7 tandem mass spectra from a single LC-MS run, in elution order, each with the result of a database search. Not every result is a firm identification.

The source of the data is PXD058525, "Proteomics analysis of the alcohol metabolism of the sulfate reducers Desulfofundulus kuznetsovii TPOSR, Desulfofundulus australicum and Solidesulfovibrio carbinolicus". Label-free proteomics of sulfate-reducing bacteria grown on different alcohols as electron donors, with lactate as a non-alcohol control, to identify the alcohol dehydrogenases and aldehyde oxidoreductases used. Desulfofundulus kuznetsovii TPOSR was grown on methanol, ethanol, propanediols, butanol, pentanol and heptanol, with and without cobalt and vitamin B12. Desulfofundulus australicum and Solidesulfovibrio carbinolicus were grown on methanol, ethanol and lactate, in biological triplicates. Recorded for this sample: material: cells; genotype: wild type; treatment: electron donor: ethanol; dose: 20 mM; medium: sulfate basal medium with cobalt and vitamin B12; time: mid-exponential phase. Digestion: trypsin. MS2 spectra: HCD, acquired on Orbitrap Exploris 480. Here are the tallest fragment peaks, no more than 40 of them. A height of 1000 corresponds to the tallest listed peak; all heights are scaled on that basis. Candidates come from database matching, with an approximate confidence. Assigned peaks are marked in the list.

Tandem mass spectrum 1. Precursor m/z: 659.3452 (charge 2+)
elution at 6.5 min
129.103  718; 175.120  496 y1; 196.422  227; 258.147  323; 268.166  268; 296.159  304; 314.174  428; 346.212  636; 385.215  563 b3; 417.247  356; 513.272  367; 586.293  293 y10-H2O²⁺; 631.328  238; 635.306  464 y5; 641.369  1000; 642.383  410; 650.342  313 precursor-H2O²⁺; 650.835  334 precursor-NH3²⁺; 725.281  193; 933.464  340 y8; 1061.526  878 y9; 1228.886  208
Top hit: KQQANITETER
Confidence: strong, 90%
Alternatives: none found
Modifications: none | Monoisotopic mass: 1316.6684 Da | Share of listed intensity explained: 39% | Precursor neutral mass: 1316.676 Da

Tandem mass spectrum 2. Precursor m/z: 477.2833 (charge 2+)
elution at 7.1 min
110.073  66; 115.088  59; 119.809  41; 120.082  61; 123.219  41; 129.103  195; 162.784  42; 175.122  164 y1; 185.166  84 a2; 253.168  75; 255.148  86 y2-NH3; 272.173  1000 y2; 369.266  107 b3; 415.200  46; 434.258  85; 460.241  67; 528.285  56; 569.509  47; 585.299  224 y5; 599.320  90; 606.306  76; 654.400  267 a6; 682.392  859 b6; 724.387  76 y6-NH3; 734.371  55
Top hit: VLRPSEPR
Confidence: weak, 45%
Alternatives: none found
Precursor neutral mass: 952.552 Da

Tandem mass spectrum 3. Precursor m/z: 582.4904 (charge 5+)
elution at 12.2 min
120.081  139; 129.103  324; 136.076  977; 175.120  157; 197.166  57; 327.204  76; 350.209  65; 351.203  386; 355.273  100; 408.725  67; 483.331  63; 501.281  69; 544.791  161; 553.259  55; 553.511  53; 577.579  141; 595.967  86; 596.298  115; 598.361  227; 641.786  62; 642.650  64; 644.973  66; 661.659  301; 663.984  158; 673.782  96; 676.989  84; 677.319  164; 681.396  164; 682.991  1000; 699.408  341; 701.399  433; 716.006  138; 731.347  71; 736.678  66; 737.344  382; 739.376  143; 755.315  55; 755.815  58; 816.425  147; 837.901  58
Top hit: none found
Precursor neutral mass: 2907.416 Da

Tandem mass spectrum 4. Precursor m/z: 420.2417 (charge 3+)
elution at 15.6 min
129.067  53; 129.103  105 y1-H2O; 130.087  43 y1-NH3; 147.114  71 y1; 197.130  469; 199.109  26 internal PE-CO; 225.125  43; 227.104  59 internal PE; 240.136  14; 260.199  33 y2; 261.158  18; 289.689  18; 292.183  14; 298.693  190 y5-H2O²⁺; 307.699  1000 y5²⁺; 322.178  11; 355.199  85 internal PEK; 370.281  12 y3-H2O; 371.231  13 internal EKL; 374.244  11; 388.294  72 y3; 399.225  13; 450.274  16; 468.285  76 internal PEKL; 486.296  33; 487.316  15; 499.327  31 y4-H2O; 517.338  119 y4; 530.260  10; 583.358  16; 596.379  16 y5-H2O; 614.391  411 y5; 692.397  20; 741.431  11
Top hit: MVTEIAPEKLK
Confidence: strong, 85%
Alternatives: none found
Modifications: none | Monoisotopic mass: 1257.7003 Da | Share of listed intensity explained: 75% | Precursor neutral mass: 1257.703 Da

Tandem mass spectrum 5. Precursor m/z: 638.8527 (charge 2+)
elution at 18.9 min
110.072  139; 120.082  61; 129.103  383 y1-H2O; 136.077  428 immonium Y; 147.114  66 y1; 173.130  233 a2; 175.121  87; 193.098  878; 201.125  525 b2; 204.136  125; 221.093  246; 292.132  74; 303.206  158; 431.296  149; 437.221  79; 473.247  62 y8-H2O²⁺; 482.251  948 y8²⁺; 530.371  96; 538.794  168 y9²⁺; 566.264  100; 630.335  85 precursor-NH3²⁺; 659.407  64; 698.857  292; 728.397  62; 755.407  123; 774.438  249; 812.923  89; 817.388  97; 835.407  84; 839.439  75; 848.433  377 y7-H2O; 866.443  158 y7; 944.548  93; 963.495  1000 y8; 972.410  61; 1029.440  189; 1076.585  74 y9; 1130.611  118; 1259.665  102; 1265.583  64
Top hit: SLLPGYERVDK
Confidence: strong, 85%
Alternatives: none found
Modifications: none | Monoisotopic mass: 1275.6823 Da | Share of listed intensity explained: 53% | Precursor neutral mass: 1275.691 Da
Another precursor seems to contribute: GYADIHEGEGIDEVKVGK [z=3] - y2 204.14, b2 221.09, b3 292.13, y3 303.21, y5 530.37, y7 774.44, y9 944.55, b9 972.41, b10 1029.44, y11 1130.61

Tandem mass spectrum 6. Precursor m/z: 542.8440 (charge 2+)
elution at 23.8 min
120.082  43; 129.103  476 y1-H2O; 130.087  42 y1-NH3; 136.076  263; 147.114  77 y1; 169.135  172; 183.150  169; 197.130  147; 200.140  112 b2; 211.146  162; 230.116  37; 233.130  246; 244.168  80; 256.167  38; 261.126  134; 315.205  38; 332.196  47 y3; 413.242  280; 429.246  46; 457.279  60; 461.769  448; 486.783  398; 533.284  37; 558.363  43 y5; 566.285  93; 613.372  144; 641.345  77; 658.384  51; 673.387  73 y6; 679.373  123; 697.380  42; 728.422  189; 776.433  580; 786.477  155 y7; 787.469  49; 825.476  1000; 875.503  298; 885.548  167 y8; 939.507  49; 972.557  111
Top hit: AKVLDLLNAK
Confidence: strong, 90%
Alternatives: none found
Modifications: none | Monoisotopic mass: 1083.6652 Da | Share of listed intensity explained: 18% | Precursor neutral mass: 1083.673 Da
Another precursor seems to contribute: LPVYALNAPK [z=2] - b2 211.15, y2 244.17, y3 315.21, y4 429.25, y6 613.37, y7 776.43, y8 875.50, y9 972.56

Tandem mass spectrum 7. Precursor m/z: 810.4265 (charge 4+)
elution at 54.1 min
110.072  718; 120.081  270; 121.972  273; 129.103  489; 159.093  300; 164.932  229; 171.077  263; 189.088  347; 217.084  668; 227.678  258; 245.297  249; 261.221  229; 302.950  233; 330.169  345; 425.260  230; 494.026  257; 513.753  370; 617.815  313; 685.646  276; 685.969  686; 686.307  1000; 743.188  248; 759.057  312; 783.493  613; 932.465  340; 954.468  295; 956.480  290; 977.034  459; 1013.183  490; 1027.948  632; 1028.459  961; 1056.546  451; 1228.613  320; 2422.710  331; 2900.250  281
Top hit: unassigned
Precursor neutral mass: 3237.677 Da